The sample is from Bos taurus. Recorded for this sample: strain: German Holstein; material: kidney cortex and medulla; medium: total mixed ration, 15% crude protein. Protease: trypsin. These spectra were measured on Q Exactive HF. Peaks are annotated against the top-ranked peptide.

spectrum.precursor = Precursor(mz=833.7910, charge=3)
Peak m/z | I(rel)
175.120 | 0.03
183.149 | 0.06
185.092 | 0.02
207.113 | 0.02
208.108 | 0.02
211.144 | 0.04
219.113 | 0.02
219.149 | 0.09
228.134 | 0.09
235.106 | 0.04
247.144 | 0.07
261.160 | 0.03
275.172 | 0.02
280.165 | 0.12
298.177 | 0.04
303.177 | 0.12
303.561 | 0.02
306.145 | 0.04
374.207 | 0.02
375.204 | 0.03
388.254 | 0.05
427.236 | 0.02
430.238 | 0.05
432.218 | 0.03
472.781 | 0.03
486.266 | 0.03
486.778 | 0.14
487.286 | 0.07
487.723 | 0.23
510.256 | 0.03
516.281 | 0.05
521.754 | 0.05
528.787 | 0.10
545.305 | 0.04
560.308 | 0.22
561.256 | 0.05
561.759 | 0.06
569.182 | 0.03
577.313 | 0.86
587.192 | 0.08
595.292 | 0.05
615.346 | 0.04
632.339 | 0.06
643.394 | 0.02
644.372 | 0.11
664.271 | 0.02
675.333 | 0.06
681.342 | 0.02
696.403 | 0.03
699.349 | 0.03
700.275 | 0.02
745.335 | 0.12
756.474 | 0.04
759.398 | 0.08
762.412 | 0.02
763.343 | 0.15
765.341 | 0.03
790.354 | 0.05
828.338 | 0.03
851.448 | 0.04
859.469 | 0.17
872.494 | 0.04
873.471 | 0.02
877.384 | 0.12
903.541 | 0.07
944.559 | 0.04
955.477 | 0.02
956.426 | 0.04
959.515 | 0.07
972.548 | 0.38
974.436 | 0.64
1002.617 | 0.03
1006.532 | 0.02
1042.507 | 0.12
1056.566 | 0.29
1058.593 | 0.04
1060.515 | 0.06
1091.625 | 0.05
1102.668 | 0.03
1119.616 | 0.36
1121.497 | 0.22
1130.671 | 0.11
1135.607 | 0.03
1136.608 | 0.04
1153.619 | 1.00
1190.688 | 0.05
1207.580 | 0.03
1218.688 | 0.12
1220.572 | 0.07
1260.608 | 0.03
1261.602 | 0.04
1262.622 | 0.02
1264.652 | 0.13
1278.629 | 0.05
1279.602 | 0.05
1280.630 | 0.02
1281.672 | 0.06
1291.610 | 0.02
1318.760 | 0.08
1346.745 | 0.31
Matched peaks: 175.120 y1 +R | 303.177 y2 +Q | 432.218 y3 +E | 545.305 y4 +L | 644.372 y5 +V | 759.398 y6 +D | 959.515 y8 +SL | 1056.566 y9 +P | 528.787 y9++ | 1153.619 y10 +P | 577.313 y10++ | 1281.672 y11 +Q | 486.266 b4 | 696.403 b6 +PI | 859.469 b7 +Y | 430.238 b7++ | 972.548 b8 +I | 486.778 b8++ | 1119.616 b9 +F | 560.308 b9++ | 1218.688 b10 +V | 1346.745 b11 +Q | 1135.607 y10-H2O | 1264.652 y11-NH3 | 632.339 y11-H2O++ | 762.412 b13-NH3++ | 944.559 a8 | 1091.625 a9 | 1190.688 a10 | 183.149 int(PI-CO) | 185.092 int(PS) | 211.144 int(PI) | 219.149 int(FV-CO) | 247.144 int(FV) | 261.160 int(IF) | 280.165 int(PSL-H2O) | 298.177 int(PSL) | 374.207 int(PIY) | 375.204 int(FVQ) | 510.256 int(PPSLD)
Leading candidate: TDLRPIYIFVQPPSLDVLEQR
Conf.: 0.99
Mods: none
Molecular formula: C115H183N29O33
Calculated monoisotopic mass: 2498.3533 Da
Mass error: -0.9 ppm
Matched intensity: 60%
Backbone bonds with an ion: 15 of 20
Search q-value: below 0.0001
From protein: Guanylate kinase (GUK1, P46195)
Precursor neutral mass: 2498.351 Da
Stretches of unproven order: T1-R4, P5-I6, S14-L15
Apparently also in the isolation window: GLGM(+15.99)GMTVPISFAVFPSDDGDLQK, 3+, precursor 833.40. Ions: 228.134 b3 | 275.172 y2 | 388.254 y3 | 675.333 y6 | 763.343 b8 | 790.354 y7 | 877.384 y8 | 974.436 y9 | 1060.515 b11 | 1207.580 b12 | 1220.572 y11 | 1291.610 y12